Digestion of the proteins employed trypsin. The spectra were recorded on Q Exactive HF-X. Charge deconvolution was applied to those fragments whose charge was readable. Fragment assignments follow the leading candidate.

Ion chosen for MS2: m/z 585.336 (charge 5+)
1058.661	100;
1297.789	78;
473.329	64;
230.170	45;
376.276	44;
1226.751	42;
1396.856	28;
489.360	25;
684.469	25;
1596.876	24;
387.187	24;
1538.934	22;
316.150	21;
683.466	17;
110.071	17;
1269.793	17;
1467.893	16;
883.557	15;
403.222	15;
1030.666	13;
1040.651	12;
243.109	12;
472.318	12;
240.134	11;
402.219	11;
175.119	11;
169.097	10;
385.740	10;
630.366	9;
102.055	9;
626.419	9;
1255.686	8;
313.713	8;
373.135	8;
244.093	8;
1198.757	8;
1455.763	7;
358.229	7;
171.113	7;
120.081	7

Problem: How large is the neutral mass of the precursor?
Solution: Computed: 2921.644 Da. Method: (m/z − 1.00728) × 5.

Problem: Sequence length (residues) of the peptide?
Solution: The peptide has 22 residues.

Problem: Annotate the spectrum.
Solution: 376.276 -> y1 +K[TMT6plex], 489.360 -> y2 +I, 626.419 -> y3 +H, 313.713 -> y3(2+), 385.740 -> y5(2+) +GS, 883.557 -> y6 +I, 1255.686 -> y9 +NEE, 1455.763 -> y11 +AE, 630.366 -> b4, 1058.661 -> b6 +AK[TMT6plex], 1226.751 -> b8 +PA, 1297.789 -> b9 +A, 1396.856 -> b10 +V, 1467.893 -> b11 +A, 1538.934 -> b12 +A, 1040.651 -> b6-H2O, 473.329 -> a3, 1030.666 -> a6, 1198.757 -> a8, 1269.793 -> a9, 169.097 -> int. PA, 171.113 -> int. AV, 240.134 -> int. PAA, 244.093 -> int. EN, 373.135 -> int. ENE, 387.187 -> int. EIGS, 102.055 -> imm E, 110.071 -> imm H, 230.170 -> cleaved tag

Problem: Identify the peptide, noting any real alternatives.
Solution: [TMT6plex]-LASEAK[TMT6plex]PAAVAAENEEIGSHIK[TMT6plex] 0.99

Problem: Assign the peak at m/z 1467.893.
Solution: The peak at m/z 1467.893 comes from b11, that is, the first 11 residues (LASEAKPAAVA), charge 1+.

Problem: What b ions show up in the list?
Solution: b4, b6, b8, b9, b10, b11 and b12.

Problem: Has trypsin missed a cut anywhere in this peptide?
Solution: There are none.